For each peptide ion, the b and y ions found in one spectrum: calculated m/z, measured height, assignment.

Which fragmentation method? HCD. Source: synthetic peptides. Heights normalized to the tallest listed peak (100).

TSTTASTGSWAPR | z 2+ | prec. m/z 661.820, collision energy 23
Peak: 1134.554 / 8.9 = y11
Peak: 1033.506 / 33.5 = y10
Peak: 932.458 / 46.1 = y9
Peak: 861.421 / 100.0 = y8
Peak: 774.389 / 39.6 = y7
Peak: 673.342 / 54.3 = y6
Peak: 650.299 / 21.8 = b7
Peak: 616.320 / 10.9 = y5
Peak: 567.781 / 26.4 = y11^2+
Peak: 529.288 / 11.1 = y4
Peak: 462.219 / 15.9 = b5
Peak: 391.182 / 6.2 = b4
Peak: 343.209 / 27.8 = y3
Peak: 290.135 / 7.4 = b3
Peak: 272.172 / 45.2 = y2
Peak: 189.087 / 19.2 = b2
Peak: 175.119 / 12.0 = y1

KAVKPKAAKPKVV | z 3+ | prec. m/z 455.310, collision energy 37
Peak: 1065.714 / 4.3 = y10
Peak: 937.619 / 69.0 = y9
Peak: 922.620 / 8.3 = b9
Peak: 840.567 / 16.4 = y8
Peak: 794.525 / 26.7 = b8
Peak: 723.488 / 31.7 = b7
Peak: 712.472 / 37.0 = y7
Peak: 652.450 / 2.8 = b6
Peak: 641.434 / 18.7 = y6
Peak: 623.922 / 4.0 = b12^2+
Peak: 618.414 / 36.9 = y12^2+
Peak: 582.895 / 5.1 = y11^2+
Peak: 574.387 / 10.9 = b11^2+
Peak: 570.397 / 21.8 = y5
Peak: 533.361 / 36.5 = y10^2+
Peak: 524.355 / 49.2 = b5
Peak: 510.340 / 46.6 = b10^2+
Peak: 469.313 / 41.5 = y9^2+
Peak: 461.813 / 12.6 = b9^2+
Peak: 442.302 / 100.0 = y4
Peak: 427.303 / 24.5 = b4
Peak: 420.787 / 11.6 = y8^2+
Peak: 397.766 / 4.5 = b8^2+
Peak: 362.247 / 9.1 = b7^2+
Peak: 356.739 / 3.6 = y7^2+
Peak: 345.250 / 11.4 = y3
Peak: 326.729 / 6.2 = b6^2+
Peak: 299.208 / 40.8 = b3
Peak: 262.681 / 4.5 = b5^2+
Peak: 217.155 / 56.8 = y2
Peak: 200.139 / 29.6 = b2
Peak: 118.086 / 39.1 = y1

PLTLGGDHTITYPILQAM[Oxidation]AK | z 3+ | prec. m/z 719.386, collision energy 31
Peak: 1269.647 / 16.8 = b12
Peak: 1151.613 / 29.8 = y10
Peak: 1106.584 / 8.4 = b11
Peak: 1050.565 / 18.5 = y9
Peak: 1030.048 / 11.6 = y19^2+
Peak: 973.506 / 46.7 = y18^2+
Peak: 922.982 / 13.0 = y17^2+
Peak: 892.452 / 11.5 = b9
Peak: 887.502 / 100.0 = y8
Peak: 866.440 / 15.6 = y16^2+
Peak: 791.405 / 6.9 = b8
Peak: 790.449 / 15.1 = y7
Peak: 683.854 / 9.4 = b13^2+
Peak: 677.365 / 47.7 = y6
Peak: 654.346 / 11.4 = b7
Peak: 635.327 / 17.2 = b12^2+
Peak: 564.281 / 20.2 = y5
Peak: 553.796 / 26.7 = b11^2+
Peak: 525.786 / 8.9 = y9^2+
Peak: 503.272 / 16.2 = b10^2+
Peak: 446.730 / 35.6 = b9^2+
Peak: 444.255 / 61.7 = y8^2+
Peak: 436.222 / 23.5 = y4
Peak: 396.206 / 12.8 = b8^2+
Peak: 365.185 / 8.4 = y3
Peak: 312.192 / 31.5 = b3
Peak: 218.150 / 21.4 = y2
Peak: 211.144 / 84.4 = b2
Peak: 147.113 / 26.0 = y1

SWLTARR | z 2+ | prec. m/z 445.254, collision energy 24
Peak: 715.389 / 39.0 = b6
Peak: 616.389 / 48.4 = y5
Peak: 503.305 / 43.3 = y4
Peak: 488.250 / 3.9 = b4
Peak: 402.257 / 7.8 = y3
Peak: 401.738 / 20.3 = y6^2+
Peak: 387.203 / 11.7 = b3
Peak: 331.220 / 2.4 = y2
Peak: 308.698 / 20.2 = y5^2+
Peak: 274.119 / 100.0 = b2
Peak: 252.156 / 6.1 = y4^2+
Peak: 175.119 / 58.1 = y1

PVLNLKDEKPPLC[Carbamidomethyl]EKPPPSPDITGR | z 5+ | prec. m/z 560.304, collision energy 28
Peak: 881.482 / 1.0 = b15^2+
Peak: 880.954 / 0.9 = y16^2+
Peak: 842.437 / 2.2 = y8
Peak: 832.427 / 1.0 = y15^2+
Peak: 784.747 / 1.5 = b21^3+
Peak: 745.384 / 2.4 = y7
Peak: 727.359 / 2.1 = y13^2+
Peak: 714.054 / 3.8 = b19^3+
Peak: 711.693 / 1.9 = y19^3+
Peak: 673.351 / 1.4 = y18^3+
Peak: 658.352 / 11.2 = y6
Peak: 647.344 / 1.0 = y12^2+
Peak: 620.341 / 2.0 = b16^3+
Peak: 587.990 / 2.3 = b15^3+
Peak: 587.638 / 2.4 = y16^3+
Peak: 561.299 / 100.0 = y5
Peak: 545.292 / 1.1 = b14^3+
Peak: 537.340 / 0.8 = b5
Peak: 518.775 / 2.9 = y10^2+
Peak: 470.248 / 1.0 = y9^2+
Peak: 448.934 / 1.4 = b12^3+
Peak: 446.272 / 5.1 = y4
Peak: 424.255 / 1.8 = b4
Peak: 333.188 / 5.3 = y3
Peak: 329.680 / 20.5 = y6^2+
Peak: 310.213 / 16.5 = b3
Peak: 232.140 / 1.0 = y2
Peak: 197.128 / 7.1 = b2
Peak: 175.119 / 0.8 = y1

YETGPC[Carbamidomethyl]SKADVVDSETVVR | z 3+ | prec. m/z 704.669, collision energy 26
Peak: 1307.594 / 1.6 = b12
Peak: 1208.525 / 16.3 = b11
Peak: 1189.606 / 3.5 = y11
Peak: 1118.569 / 4.9 = y10
Peak: 1109.457 / 11.2 = b10
Peak: 1003.542 / 5.4 = y9
Peak: 994.430 / 0.9 = b9
Peak: 974.968 / 11.2 = y18^2+
Peak: 969.443 / 0.5 = b18^2+
Peak: 923.393 / 0.9 = b8
Peak: 910.446 / 100.0 = y17^2+
Peak: 904.473 / 32.5 = y8
Peak: 870.375 / 0.7 = b16^2+
Peak: 859.923 / 37.8 = y16^2+
Peak: 831.412 / 27.4 = y15^2+
Peak: 805.405 / 77.5 = y7
Peak: 795.298 / 0.7 = b7
Peak: 782.885 / 0.8 = y14^2+
Peak: 755.330 / 1.0 = b14^2+
Peak: 711.814 / 8.4 = b13^2+
Peak: 708.266 / 2.7 = b6
Peak: 702.870 / 3.0 = y13^2+
Peak: 690.378 / 31.4 = y6
Peak: 659.354 / 2.5 = y12^2+
Peak: 654.300 / 5.4 = b12^2+
Peak: 604.766 / 17.2 = b11^2+
Peak: 603.346 / 11.7 = y5
Peak: 555.232 / 14.8 = b10^2+
Peak: 502.275 / 1.8 = y9^2+
Peak: 497.719 / 0.5 = b9^2+
Peak: 474.303 / 18.1 = y4
Peak: 452.740 / 6.4 = y8^2+
Peak: 451.182 / 2.7 = b4
Peak: 403.206 / 1.0 = y7^2+
Peak: 394.161 / 9.4 = b3
Peak: 373.256 / 4.9 = y3
Peak: 345.693 / 1.6 = y6^2+
Peak: 293.113 / 46.3 = b2
Peak: 274.187 / 3.3 = y2
Peak: 175.119 / 4.8 = y1

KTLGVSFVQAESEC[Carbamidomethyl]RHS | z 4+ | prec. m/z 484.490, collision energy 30
Peak: 975.395 / 13.2 = y8
Peak: 904.358 / 13.1 = y7
Peak: 832.493 / 8.0 = b8
Peak: 775.315 / 17.4 = y6
Peak: 733.424 / 66.6 = b7
Peak: 718.815 / 11.6 = y12^2+
Peak: 688.283 / 6.2 = y5
Peak: 675.299 / 18.3 = y11^2+
Peak: 601.765 / 70.5 = y10^2+
Peak: 586.356 / 36.8 = b6
Peak: 559.241 / 10.5 = y4
Peak: 552.230 / 100.0 = y9^2+
Peak: 499.324 / 31.8 = b5
Peak: 488.201 / 80.0 = y8^2+
Peak: 452.683 / 19.1 = y7^2+
Peak: 450.535 / 2.0 = y11^3+
Peak: 401.512 / 8.4 = y10^3+
Peak: 400.255 / 16.5 = b4
Peak: 399.210 / 4.4 = y3
Peak: 388.161 / 15.9 = y6^2+
Peak: 368.489 / 2.7 = y9^3+
Peak: 367.216 / 2.3 = b7^2+
Peak: 344.645 / 1.4 = y5^2+
Peak: 343.234 / 3.6 = b3
Peak: 293.682 / 3.4 = b6^2+
Peak: 280.124 / 3.0 = y4^2+
Peak: 243.109 / 7.2 = y2
Peak: 230.150 / 2.8 = b2
Peak: 106.050 / 23.1 = y1

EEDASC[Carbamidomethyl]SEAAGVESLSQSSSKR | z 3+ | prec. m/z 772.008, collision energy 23
Peak: 1264.649 / 1.8 = y12
Peak: 1108.559 / 2.2 = y10
Peak: 1092.987 / 0.6 = y21^2+
Peak: 1050.368 / 0.4 = b10
Peak: 1028.466 / 40.5 = y20^2+
Peak: 979.517 / 1.5 = y9
Peak: 970.953 / 17.1 = y19^2+
Peak: 935.434 / 100.0 = y18^2+
Peak: 891.918 / 78.7 = y17^2+
Peak: 811.903 / 67.4 = y16^2+
Peak: 779.401 / 2.5 = y7
Peak: 779.251 / 0.6 = b7
Peak: 768.387 / 21.4 = y15^2+
Peak: 703.865 / 21.4 = y14^2+
Peak: 692.369 / 0.7 = y6
Peak: 692.219 / 1.3 = b6
Peak: 668.347 / 13.0 = y13^2+
Peak: 632.828 / 10.4 = y12^2+
Peak: 604.318 / 1.0 = y11^2+
Peak: 564.310 / 0.9 = y5
Peak: 554.783 / 2.5 = y10^2+
Peak: 532.189 / 3.2 = b5
Peak: 490.262 / 1.4 = y9^2+
Peak: 477.278 / 0.6 = y4
Peak: 445.157 / 4.6 = b4
Peak: 390.204 / 0.7 = y7^2+
Peak: 374.119 / 5.1 = b3
Peak: 259.092 / 10.8 = b2
Peak: 175.119 / 0.8 = y1

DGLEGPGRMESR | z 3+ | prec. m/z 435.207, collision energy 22
Peak: 594.793 / 10.9 = y11^2+
Peak: 566.282 / 15.7 = y10^2+
Peak: 522.234 / 1.7 = y4
Peak: 509.740 / 100.0 = y9^2+
Peak: 472.204 / 0.6 = b5
Peak: 445.219 / 67.4 = y8^2+
Peak: 416.708 / 12.8 = y7^2+
Peak: 415.182 / 3.2 = b4
Peak: 368.182 / 1.5 = y6^2+
Peak: 286.140 / 10.3 = b3
Peak: 262.151 / 3.8 = y2
Peak: 175.119 / 0.9 = y1
Peak: 173.056 / 4.1 = b2

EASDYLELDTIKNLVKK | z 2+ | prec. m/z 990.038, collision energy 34
Peak: 1778.990 / 4.6 = y15
Peak: 1576.931 / 12.7 = y13
Peak: 1492.717 / 5.9 = b13
Peak: 1413.868 / 55.1 = y12
Peak: 1300.783 / 99.6 = y11
Peak: 1171.741 / 76.6 = y10
Peak: 1137.495 / 4.8 = b10
Peak: 1058.657 / 74.4 = y9
Peak: 1036.447 / 8.6 = b9
Peak: 943.630 / 52.6 = y8
Peak: 921.420 / 11.0 = b8
Peak: 889.999 / 16.1 = y15^2+
Peak: 846.483 / 4.8 = y14^2+
Peak: 842.582 / 20.7 = y7
Peak: 808.336 / 17.2 = b7
Peak: 788.969 / 20.2 = y13^2+
Peak: 729.498 / 55.5 = y6
Peak: 707.437 / 18.7 = y12^2+
Peak: 679.293 / 30.3 = b6
Peak: 650.895 / 9.2 = y11^2+
Peak: 601.403 / 55.9 = y5
Peak: 586.374 / 8.4 = y10^2+
Peak: 566.209 / 49.3 = b5
Peak: 487.360 / 17.8 = y4
Peak: 403.146 / 60.1 = b4
Peak: 374.276 / 27.2 = y3
Peak: 288.119 / 11.8 = b3
Peak: 275.208 / 100.0 = y2
Peak: 201.087 / 37.2 = b2
Peak: 147.113 / 32.1 = y1

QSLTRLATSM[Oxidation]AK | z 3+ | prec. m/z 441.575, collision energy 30
Peak: 737.386 / 5.6 = y7
Peak: 624.302 / 17.4 = y6
Peak: 597.829 / 50.1 = y11^2+
Peak: 588.806 / 15.0 = b11^2+
Peak: 586.331 / 4.8 = b5
Peak: 554.313 / 51.2 = y10^2+
Peak: 553.265 / 84.2 = y5
Peak: 497.771 / 100.0 = y9^2+
Peak: 452.217 / 30.9 = y4
Peak: 447.247 / 19.1 = y8^2+
Peak: 430.230 / 3.6 = b4
Peak: 365.185 / 11.7 = y3
Peak: 218.150 / 25.6 = y2
Peak: 216.098 / 5.2 = b2
Peak: 147.113 / 54.3 = y1

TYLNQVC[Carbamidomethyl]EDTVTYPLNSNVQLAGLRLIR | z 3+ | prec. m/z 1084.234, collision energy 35
Peak: 1663.997 / 13.0 = y15
Peak: 1316.200 / 24.0 = y23^2+
Peak: 1266.666 / 56.4 = y22^2+
Peak: 1186.650 / 12.2 = y21^2+
Peak: 1122.129 / 22.6 = y20^2+
Peak: 1064.615 / 73.6 = y19^2+
Peak: 1014.092 / 12.8 = y18^2+
Peak: 964.557 / 40.5 = y17^2+
Peak: 914.034 / 36.3 = y16^2+
Peak: 832.502 / 72.0 = y15^2+
Peak: 670.412 / 7.2 = y12^2+
Peak: 620.304 / 14.3 = b5
Peak: 492.245 / 12.4 = b4
Peak: 401.287 / 13.4 = y3
Peak: 399.769 / 4.2 = y7^2+
Peak: 378.202 / 18.4 = b3
Peak: 288.203 / 7.5 = y2
Peak: 265.118 / 100.0 = b2
Peak: 175.119 / 58.2 = y1

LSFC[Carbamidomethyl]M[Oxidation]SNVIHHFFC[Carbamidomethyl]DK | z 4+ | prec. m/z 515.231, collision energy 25
Peak: 855.863 / 38.3 = y13^2+
Peak: 853.366 / 7.6 = y6
Peak: 775.848 / 44.1 = y12^2+
Peak: 702.330 / 41.9 = y11^2+
Peak: 658.814 / 37.7 = y10^2+
Peak: 648.945 / 86.2 = y15^3+
Peak: 619.934 / 100.0 = y14^3+
Peak: 601.792 / 37.3 = y9^2+
Peak: 570.911 / 63.5 = y13^3+
Peak: 552.258 / 52.2 = y8^2+
Peak: 495.716 / 29.6 = y7^2+
Peak: 201.123 / 25.0 = b2
Peak: 147.113 / 8.3 = y1

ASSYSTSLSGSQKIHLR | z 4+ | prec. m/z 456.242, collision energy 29
Peak: 1225.701 / 0.8 = y11
Peak: 1025.585 / 5.4 = y9
Peak: 938.553 / 4.0 = y8
Peak: 881.532 / 1.7 = y7
Peak: 832.442 / 0.7 = y15^2+
Peak: 794.500 / 2.4 = y6
Peak: 788.926 / 7.8 = y14^2+
Peak: 707.394 / 58.7 = y13^2+
Peak: 684.284 / 0.9 = b7
Peak: 666.441 / 8.1 = y5
Peak: 663.878 / 22.9 = y12^2+
Peak: 613.354 / 34.7 = y11^2+
Peak: 584.308 / 1.1 = y16^3+
Peak: 569.838 / 23.5 = y10^2+
Peak: 555.297 / 0.7 = y15^3+
Peak: 538.346 / 13.6 = y4
Peak: 526.286 / 3.1 = y14^3+
Peak: 513.296 / 100.0 = y9^2+
Peak: 471.932 / 1.9 = y13^3+
Peak: 469.780 / 28.2 = y8^2+
Peak: 442.921 / 1.3 = y12^3+
Peak: 441.269 / 8.4 = y7^2+
Peak: 425.262 / 14.8 = y3
Peak: 409.239 / 1.3 = y11^3+
Peak: 409.172 / 1.0 = b4
Peak: 397.753 / 1.9 = y6^2+
Peak: 380.228 / 2.7 = y10^3+
Peak: 342.533 / 9.8 = y9^3+
Peak: 333.724 / 2.0 = y5^2+
Peak: 313.523 / 1.5 = y8^3+
Peak: 294.515 / 1.5 = y7^3+
Peak: 288.203 / 5.8 = y2
Peak: 175.119 / 8.0 = y1
Peak: 159.076 / 11.9 = b2